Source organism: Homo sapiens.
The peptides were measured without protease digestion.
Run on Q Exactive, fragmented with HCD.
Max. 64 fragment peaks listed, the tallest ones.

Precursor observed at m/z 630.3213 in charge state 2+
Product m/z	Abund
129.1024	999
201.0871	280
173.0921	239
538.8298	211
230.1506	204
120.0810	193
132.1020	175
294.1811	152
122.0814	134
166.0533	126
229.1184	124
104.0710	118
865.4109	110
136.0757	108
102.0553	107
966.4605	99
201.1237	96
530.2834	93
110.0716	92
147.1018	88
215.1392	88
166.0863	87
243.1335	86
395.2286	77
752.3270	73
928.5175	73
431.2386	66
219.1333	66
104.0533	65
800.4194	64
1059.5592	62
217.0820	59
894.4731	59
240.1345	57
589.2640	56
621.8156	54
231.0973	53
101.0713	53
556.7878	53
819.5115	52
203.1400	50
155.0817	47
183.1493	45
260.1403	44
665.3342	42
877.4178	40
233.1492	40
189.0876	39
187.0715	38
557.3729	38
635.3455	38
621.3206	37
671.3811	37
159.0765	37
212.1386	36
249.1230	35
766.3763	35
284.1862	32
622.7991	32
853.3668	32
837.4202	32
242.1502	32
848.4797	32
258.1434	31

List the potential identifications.
- AEMKEYITKF, probability 99%

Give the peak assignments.
102.0553 is imm. E; 104.0533 is imm. M; 120.0810 is imm. F; 136.0757 is imm. Y; 166.0863 is y1; 173.0921 is a2; 201.0871 is b2; 294.1811 is y2; 395.2286 is y3; 530.2834 is y8^2+; 589.2640 is b5; 621.3206 is precursor-H2O^2+; 621.8156 is precursor-NH3^2+; 671.3811 is y5; 752.3270 is b6; 800.4194 is y6; 837.4202 is a7; 865.4109 is b7; 928.5175 is y7; 966.4605 is b8; 1059.5592 is y8

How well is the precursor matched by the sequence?
Theoretical m/z = 630.3207, thus error = +1.0 ppm.